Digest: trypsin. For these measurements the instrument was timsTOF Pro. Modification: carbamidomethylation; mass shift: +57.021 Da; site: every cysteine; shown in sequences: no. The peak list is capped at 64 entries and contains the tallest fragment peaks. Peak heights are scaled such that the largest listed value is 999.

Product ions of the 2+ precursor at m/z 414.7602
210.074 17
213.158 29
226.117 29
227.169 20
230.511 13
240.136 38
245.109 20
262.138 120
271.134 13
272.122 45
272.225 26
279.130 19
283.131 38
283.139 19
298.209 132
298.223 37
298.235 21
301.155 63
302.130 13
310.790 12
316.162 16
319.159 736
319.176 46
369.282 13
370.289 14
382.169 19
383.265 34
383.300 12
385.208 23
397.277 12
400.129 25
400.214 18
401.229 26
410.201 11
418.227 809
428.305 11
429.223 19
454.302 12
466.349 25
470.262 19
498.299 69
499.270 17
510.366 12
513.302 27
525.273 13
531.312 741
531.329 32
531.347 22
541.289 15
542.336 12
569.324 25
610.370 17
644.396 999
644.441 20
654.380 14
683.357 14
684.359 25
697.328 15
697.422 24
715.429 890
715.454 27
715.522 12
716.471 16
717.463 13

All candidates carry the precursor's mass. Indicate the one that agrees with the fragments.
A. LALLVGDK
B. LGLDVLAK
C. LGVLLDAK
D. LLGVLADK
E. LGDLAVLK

A, i.e. LALLVGDK. Matched b and y ions stand at 8 for A, 2 for B, 2 for C, 3 for D and 3 for E.

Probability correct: 99%
Peak annotations: 213.158: internal LV, 245.109: y_2-NH3, 262.138: y_2, 272.122: internal VGD, 298.209: b_3, 302.130: y_3-NH3, 319.159: y_3, 383.265: internal LLVG, 385.208: internal LVGD, 397.277: internal ALLV, 400.214: y_4-H2O, 418.227: y_4, 510.366: b_5, 513.302: y_5-H2O, 531.312: y_5, 644.396: y_6, 697.422: y_7-H2O, 715.429: y_7